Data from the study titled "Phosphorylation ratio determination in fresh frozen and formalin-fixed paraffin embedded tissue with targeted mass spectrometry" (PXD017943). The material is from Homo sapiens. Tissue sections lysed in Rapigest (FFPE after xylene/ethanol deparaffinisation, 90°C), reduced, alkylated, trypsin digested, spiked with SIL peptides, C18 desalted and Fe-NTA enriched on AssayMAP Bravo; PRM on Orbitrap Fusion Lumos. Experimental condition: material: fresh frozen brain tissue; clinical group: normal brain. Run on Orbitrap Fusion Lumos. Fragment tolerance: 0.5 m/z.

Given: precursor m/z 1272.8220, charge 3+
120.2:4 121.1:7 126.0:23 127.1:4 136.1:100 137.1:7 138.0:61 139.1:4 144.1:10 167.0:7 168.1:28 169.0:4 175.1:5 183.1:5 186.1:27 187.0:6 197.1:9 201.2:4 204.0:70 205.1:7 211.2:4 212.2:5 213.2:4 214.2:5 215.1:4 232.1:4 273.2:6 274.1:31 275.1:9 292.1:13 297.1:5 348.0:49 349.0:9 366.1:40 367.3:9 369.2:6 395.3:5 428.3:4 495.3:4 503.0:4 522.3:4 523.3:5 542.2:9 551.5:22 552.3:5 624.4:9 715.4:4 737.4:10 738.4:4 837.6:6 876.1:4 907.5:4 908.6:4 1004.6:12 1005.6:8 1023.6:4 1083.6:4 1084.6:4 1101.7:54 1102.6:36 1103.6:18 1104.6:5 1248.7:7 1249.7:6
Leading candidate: none found
Neutral mass: 3815.444 Da